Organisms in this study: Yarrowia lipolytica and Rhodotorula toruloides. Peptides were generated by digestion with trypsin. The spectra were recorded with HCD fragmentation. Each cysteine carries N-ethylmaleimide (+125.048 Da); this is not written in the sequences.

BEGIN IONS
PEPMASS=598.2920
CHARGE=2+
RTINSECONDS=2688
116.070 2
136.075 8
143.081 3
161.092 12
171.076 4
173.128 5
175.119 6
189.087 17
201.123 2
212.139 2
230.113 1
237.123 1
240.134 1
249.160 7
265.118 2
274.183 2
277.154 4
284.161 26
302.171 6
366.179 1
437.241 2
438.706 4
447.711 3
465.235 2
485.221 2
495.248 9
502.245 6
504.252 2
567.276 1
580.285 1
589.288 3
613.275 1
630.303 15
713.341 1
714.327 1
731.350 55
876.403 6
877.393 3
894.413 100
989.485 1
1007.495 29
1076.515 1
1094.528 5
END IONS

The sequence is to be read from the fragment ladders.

With a charge of 2+, the precursor at m/z 598.2920 amounts to 1194.569 Da as a neutral molecule.

y ladder from the C-terminus, baseline water + proton = 19.018:
y1 175.119: +156.101 = R
y3 502.245: +327.126 = a gap that could be C(+125.05) + V
y4 630.303: +128.058 = Q
y5 731.350: +101.047 = T
y6 894.413: +163.063 = Y
y7 1007.495: +113.082 = L/I
y8 1094.528: +87.033 = S
MH+ - last y ion: 101.05 = T

b series (read from the N-terminus; start 1.007, a proton):
b2 189.087: +188.080 = a gap that could be G + M, or S + T
b3 302.171: +113.084 = L/I
b4 465.235: +163.064 = Y

What the steps support is TSLYTQ<327.126>R; they leave the rest open. L = Leu or Ile.

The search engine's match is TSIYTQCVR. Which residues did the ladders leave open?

The gap of 327.126 is C[+125.0477]V, calculated 327.125.
The whole peptide comes to 1194.570 Da, against 1194.569 measured.

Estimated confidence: high
Matched peaks: 894.413 y6 | 731.350 y5 | 1007.495 y7 | 284.161 b3-H2O | 189.087 b2 | 630.303 y4 | 161.092 a2 | 495.248 y7-H2O++ | 136.075 immonium Y | 249.160 int. IY-CO | 502.245 y3 | 302.171 b3 | 876.403 y6-H2O | 175.119 y1 | 1094.528 y8 | 173.128 int. SI-CO | 438.706 y6-H2O++ | 171.076 b2-H2O | 277.154 int. IY | 589.288 p-H2O++ | 877.393 y6-NH3 | 447.711 y6++ | 504.252 y7++ | 265.118 int. YT | 201.123 int. SI | 465.235 b4 | 485.221 y3-NH3 | 437.241 a4 | 613.275 y4-NH3 | 989.485 y7-H2O | 1076.515 y8-H2O | 714.327 y5-NH3 | 237.123 int. YT-CO | 230.113 int. TQ | 713.341 y5-H2O | 366.179 y5++